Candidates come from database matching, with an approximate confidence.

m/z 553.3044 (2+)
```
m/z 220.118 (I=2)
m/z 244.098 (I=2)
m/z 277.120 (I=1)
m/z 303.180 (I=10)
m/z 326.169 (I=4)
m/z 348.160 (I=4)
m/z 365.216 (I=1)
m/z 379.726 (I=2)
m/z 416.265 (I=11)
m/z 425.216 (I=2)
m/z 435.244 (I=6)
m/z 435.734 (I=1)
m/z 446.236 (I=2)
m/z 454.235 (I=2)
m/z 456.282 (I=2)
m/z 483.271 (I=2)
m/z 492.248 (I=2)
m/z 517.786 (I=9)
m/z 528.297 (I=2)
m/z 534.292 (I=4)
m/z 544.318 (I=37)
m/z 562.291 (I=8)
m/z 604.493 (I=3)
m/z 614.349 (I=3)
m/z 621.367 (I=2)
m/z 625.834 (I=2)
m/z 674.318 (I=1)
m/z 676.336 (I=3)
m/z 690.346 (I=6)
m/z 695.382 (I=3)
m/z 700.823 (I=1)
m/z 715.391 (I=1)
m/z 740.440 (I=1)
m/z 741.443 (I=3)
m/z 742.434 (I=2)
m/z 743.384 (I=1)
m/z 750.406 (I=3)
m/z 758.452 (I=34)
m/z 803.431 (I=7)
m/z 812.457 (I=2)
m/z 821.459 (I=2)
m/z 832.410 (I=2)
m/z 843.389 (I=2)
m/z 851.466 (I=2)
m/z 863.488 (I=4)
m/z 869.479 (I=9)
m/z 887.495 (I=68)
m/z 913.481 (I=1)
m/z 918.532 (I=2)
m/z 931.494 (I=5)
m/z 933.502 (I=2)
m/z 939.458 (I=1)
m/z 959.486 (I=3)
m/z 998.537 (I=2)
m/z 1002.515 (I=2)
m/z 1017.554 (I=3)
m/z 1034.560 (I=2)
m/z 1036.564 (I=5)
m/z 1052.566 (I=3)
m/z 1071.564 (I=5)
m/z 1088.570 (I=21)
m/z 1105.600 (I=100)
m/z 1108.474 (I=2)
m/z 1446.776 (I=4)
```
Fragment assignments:
303.180  y2+ +QR
416.265  y3+ +L
544.318  y4+ +Q
758.452  y5+ +K[hydroxyisobutyryl]
379.726  y5++
887.495  y6+ +E
1034.560  y7+ +F
517.786  y7++
348.160  b3+ +AFE
562.291  b4+ +K[hydroxyisobutyryl]
690.346  b5+ +Q
803.431  b6+ +L
931.494  b7+ +Q
869.479  y6-H2O+
435.244  y6-H2O++
435.734  y6-NH3++
1017.554  y7-NH3+
913.481  b7-H2O+
534.292  a4+
1105.600  prec+
277.120  int. FE
456.282  int. K[hydroxyisobutyryl]QL
Best hit: AFEK[hydroxyisobutyryl]QLQR 90%
Error: +1.3 ppm; Explained intensity: 74%; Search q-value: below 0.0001; Protein: Aminoacylase-1 (Acy1, Q99JW2); Protein positions: 285-292; Protein's organism: Mus musculus; Measured neutral mass: 1104.594 Da

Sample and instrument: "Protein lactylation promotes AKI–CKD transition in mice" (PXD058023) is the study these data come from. Species sampled: Mus musculus. Recorded for this sample: material: kidney. Protease: trypsin. Data were collected on timsTOF Pro. Peaks come from MaxQuant's processed lists, in which most multiply charged fragments are given as 1+.